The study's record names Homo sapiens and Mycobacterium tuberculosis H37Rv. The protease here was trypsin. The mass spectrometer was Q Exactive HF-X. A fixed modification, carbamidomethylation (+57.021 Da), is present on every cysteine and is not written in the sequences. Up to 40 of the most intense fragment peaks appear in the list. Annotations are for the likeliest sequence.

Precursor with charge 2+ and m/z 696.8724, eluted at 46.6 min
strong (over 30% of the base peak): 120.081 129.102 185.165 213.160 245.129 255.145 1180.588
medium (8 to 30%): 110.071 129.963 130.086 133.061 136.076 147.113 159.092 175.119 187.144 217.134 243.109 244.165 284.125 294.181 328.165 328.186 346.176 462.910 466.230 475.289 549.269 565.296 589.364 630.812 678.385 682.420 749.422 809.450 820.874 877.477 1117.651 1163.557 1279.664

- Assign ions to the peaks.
  - y1 +K, 147.113
- y2 +F, 294.181
- y4 +GD, 466.230
- y5 +V, 565.296
- y6 +I, 678.385
- y7 +A, 749.422
- y8 +Q, 877.477
- y11 +DST, 1180.588
- y12 +V, 1279.664
- b2 +LV, 213.160
- b3 +D, 328.186
- y1-18, 129.102
- y1-17, 130.086
- y11-17, 1163.557
- a2, 185.165
- Imm-F, 120.081

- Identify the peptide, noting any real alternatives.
  LVDSTQAIVGDFK (confident, 99%)

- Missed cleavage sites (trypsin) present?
  There are none.

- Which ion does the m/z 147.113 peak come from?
  The annotation at m/z 147.113 is y1, which stands for the last residue (K), charge 1+.